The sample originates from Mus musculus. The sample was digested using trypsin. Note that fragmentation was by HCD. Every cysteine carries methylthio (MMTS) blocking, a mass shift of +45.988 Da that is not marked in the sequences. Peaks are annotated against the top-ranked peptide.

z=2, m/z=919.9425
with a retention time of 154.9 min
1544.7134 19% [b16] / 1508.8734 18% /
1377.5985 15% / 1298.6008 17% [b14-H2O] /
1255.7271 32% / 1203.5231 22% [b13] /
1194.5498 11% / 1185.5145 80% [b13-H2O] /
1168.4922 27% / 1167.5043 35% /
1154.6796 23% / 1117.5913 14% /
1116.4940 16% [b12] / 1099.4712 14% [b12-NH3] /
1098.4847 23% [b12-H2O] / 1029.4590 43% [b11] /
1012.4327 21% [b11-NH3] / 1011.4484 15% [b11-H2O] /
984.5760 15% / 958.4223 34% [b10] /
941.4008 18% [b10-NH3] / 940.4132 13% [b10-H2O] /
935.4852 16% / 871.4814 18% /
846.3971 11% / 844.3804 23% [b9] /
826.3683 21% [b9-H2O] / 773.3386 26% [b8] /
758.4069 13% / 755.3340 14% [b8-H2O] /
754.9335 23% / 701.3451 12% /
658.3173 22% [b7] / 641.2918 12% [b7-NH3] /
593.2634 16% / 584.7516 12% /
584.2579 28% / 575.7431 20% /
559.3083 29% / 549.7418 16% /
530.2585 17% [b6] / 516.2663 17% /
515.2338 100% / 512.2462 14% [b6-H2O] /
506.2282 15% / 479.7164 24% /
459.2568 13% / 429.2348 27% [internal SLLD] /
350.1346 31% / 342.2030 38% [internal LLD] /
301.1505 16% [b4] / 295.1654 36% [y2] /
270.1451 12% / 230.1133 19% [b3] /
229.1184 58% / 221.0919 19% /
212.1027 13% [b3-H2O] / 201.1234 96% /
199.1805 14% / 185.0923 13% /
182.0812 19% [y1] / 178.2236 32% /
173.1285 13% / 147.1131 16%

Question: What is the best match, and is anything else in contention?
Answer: ATGATQQDANASSLLDIY 0.99

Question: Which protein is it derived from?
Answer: Nucleolar and coiled-body phosphoprotein 1 (Nolc1, E9Q5C9), residues 37 to 54 (shared; other genes: 1).